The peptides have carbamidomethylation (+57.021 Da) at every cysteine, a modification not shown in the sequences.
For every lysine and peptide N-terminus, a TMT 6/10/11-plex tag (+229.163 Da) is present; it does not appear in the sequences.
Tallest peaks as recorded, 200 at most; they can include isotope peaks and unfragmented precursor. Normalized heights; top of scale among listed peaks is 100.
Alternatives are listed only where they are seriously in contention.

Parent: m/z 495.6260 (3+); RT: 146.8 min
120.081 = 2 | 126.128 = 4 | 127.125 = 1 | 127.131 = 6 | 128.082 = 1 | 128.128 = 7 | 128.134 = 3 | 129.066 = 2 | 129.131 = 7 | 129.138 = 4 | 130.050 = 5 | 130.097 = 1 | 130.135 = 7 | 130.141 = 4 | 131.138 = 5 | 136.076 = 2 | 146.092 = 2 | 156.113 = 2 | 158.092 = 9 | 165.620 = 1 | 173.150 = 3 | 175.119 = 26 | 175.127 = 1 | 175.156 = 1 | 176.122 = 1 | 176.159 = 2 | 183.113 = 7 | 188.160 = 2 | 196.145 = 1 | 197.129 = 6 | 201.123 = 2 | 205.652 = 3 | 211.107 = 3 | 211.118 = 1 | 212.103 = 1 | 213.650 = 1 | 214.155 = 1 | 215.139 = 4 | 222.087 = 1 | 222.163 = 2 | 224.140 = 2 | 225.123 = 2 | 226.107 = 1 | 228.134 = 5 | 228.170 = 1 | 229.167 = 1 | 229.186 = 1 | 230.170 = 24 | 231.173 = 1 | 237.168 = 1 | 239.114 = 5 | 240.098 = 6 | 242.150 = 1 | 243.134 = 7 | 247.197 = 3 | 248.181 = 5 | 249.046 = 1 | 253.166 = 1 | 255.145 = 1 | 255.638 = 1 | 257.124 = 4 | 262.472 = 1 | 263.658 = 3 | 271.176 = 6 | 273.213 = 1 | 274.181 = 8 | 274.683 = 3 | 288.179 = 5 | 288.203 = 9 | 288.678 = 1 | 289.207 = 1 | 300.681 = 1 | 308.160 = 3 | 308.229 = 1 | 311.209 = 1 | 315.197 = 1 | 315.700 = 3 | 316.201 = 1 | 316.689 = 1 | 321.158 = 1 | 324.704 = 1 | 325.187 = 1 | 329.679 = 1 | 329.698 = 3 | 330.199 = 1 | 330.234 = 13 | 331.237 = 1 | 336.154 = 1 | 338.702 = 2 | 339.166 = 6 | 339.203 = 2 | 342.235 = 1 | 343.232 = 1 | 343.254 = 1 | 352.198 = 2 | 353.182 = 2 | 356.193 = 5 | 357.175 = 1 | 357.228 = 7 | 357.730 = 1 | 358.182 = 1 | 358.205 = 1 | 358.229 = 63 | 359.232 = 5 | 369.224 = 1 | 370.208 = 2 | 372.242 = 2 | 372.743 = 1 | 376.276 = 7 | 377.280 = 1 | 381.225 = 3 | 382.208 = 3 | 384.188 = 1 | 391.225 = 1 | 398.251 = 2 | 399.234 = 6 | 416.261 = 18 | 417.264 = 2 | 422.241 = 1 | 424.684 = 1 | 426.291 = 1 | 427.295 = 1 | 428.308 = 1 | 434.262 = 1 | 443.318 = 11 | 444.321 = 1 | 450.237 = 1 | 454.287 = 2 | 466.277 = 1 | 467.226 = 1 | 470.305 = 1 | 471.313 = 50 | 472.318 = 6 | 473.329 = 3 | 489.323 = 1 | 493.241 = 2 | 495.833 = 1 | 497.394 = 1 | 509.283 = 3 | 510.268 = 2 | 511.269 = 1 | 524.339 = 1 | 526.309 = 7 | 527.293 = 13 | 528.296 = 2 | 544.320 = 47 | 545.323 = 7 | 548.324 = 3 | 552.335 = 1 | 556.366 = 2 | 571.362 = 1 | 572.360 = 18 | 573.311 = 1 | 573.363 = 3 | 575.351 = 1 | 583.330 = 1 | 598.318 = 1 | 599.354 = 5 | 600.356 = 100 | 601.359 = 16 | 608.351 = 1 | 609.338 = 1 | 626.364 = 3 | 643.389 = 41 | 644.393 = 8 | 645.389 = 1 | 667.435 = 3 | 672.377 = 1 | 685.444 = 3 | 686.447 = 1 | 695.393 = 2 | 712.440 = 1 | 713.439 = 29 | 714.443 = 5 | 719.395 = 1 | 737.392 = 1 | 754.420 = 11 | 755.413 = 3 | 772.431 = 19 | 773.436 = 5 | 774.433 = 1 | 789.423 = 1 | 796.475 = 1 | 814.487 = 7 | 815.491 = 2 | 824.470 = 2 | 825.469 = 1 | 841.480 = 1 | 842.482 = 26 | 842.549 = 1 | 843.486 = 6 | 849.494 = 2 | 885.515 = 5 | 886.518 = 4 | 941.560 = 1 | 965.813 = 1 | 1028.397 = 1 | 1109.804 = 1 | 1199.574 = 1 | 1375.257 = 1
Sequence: QLELEVQQLR
P(correct): 99%
PTMs: only the fixed ones
Chemical formula: C62[13C]4H114N17[15N]O20
Theoretical neutral mass: 1483.8561 Da
Error: +0.0 ppm
Bonds covered: 9 of 9
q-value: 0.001
From protein: Envoplakin (EVPL, Q92817)
Protein positions: 1404-1413
Protein's organism: Homo sapiens
Observed mass: 1483.856 Da
Order taken from the database: none
Identified fragments:
  126.128 reporter ion
  127.125 reporter ion
  127.131 reporter ion
  128.128 reporter ion
  128.134 reporter ion
  129.131 reporter ion
  129.138 reporter ion
  130.135 reporter ion
  130.141 reporter ion
  131.138 reporter ion
  158.092 y1-NH3
  175.119 y1
  176.122 y1 M+1
  214.155 QL-CO internal
  215.139 LE-CO internal
  225.123 LE-H2O internal
  228.134 VQ internal
  230.170 whole tag
  231.173 whole tag M+1
  242.150 QL internal
  243.134 LE internal
  257.124 QQ internal
  271.176 y2-NH3
  288.203 y2
  289.207 y2 M+1
  330.234 a1
  331.237 a1 M+1
  339.166 EVQ-H2O internal
  356.193 VQQ internal
  357.175 EVQ internal
  358.229 b1
  359.232 b1 M+1
  370.208 QQL internal
  398.251 y3-H2O
  399.234 y3-NH3
  416.261 y3
  417.264 y3 M+1
  443.318 a2
  444.321 a2 M+1
  454.287 b2-NH3
  471.313 b2
  472.318 b2 M+1
  526.309 y4-H2O
  527.293 y4-NH3
  528.296 y4-NH3 M+1
  544.320 y4
  545.323 y4 M+1
  572.360 a3
  573.363 a3 M+1
  583.330 b3-NH3
  600.356 b3
  601.359 b3 M+1
  626.364 y5-NH3
  643.389 y5
  644.393 y5 M+1
  685.444 a4
  686.447 a4 M+1
  713.439 b4
  714.443 b4 M+1
  754.420 y6-H2O
  772.431 y6
  773.436 y6 M+1
  774.433 y6 M+2
  814.487 a5
  815.491 a5 M+1
  824.470 b5-H2O
  825.469 b5-H2O M+1
  842.482 b5
  843.486 b5 M+1
  885.515 y7
  886.518 y7 M+1

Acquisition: Sampled organism(s): Homo sapiens. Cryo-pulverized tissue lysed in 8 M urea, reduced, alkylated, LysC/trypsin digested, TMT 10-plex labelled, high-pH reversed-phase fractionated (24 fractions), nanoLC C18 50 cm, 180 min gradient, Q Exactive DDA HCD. Enzymatic digestion was performed using trypsin. How were the spectra acquired? On Q Exactive, using HCD.